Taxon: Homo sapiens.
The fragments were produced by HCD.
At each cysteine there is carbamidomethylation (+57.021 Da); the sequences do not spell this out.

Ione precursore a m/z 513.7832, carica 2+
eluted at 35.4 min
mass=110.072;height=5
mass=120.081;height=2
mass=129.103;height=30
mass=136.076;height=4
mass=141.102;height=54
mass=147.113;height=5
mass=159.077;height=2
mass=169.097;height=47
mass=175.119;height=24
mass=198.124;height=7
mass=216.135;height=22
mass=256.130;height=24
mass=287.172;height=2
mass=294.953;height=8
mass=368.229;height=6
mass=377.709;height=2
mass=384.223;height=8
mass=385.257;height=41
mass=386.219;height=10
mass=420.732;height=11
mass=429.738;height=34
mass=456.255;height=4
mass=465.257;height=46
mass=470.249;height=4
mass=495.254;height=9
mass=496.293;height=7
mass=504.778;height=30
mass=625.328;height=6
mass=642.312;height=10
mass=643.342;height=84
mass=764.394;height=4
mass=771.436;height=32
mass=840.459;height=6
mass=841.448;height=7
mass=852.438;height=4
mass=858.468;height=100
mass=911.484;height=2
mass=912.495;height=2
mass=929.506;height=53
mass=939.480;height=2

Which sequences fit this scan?
  PASKEEPIR 99%

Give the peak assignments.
{"858.468": "y7", "643.342": "y5", "141.102": "a2", "929.506": "y8", "169.097": "b2", "465.257": "y8++", "385.257": "y3", "429.738": "y7++", "771.436": "y6", "504.778": "precursor-H2O++", "175.119": "y1", "256.130": "b3", "216.135": "SK internal", "420.732": "y7-H2O++", "642.312": "b6", "386.219": "y6++", "495.254": "b5-H2O", "384.223": "b4", "198.124": "SK-H2O internal", "496.293": "y4-H2O", "841.448": "y7-NH3", "625.328": "y5-H2O", "368.229": "y3-NH3", "840.459": "y7-H2O", "456.255": "y8-H2O++", "159.077": "AS internal", "287.172": "ASK internal", "377.709": "y6-NH3++"}

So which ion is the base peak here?
The ion at m/z 858.468 is y7, corresponding to the last 7 residues (SKEEPIR), charge 1+.

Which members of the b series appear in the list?
b2, b3, b4 and b6.